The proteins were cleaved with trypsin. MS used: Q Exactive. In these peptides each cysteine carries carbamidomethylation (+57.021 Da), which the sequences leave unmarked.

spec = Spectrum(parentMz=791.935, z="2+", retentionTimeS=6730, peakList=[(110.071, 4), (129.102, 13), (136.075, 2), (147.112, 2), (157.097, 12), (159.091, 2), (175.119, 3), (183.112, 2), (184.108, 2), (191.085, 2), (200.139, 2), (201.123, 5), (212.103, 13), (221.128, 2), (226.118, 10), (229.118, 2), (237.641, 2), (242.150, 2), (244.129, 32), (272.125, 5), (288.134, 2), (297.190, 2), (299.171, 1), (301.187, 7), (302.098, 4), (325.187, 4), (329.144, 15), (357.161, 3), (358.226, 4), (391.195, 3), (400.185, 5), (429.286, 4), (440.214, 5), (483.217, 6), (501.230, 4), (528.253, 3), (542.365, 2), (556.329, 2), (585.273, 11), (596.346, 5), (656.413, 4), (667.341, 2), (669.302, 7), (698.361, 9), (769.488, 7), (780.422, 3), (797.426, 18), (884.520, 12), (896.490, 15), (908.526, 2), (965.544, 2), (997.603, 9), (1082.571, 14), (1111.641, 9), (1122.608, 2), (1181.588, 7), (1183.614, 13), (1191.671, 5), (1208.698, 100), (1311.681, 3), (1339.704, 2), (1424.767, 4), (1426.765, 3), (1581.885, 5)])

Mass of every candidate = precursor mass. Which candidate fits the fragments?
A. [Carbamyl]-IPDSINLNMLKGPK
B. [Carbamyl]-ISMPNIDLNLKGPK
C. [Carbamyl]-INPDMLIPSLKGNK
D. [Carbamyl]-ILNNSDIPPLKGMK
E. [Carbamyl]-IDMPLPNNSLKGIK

B, which is [Carbamyl]-ISMPNIDLNLKGPK.

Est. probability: 0.85
Interpreted peaks: {"129.102": "a1", "147.112": "y1", "157.097": "b1", "184.108": "int. PN-CO", "201.123": "int. ID-CO", "212.103": "int. PN", "226.118": "b2-H2O", "229.118": "int. ID", "244.129": "b2", "301.187": "y3", "325.187": "int. PNI", "357.161": "b3-H2O", "429.286": "y4", "440.214": "int. PNID", "542.365": "y5", "556.329": "y10^2", "656.413": "y6", "667.341": "int. PNIDLN", "769.488": "y7", "884.520": "y8", "997.603": "y9", "1111.641": "y10", "1191.671": "y11-NH3", "1208.698": "y11", "1339.704": "b12", "1426.765": "y13"}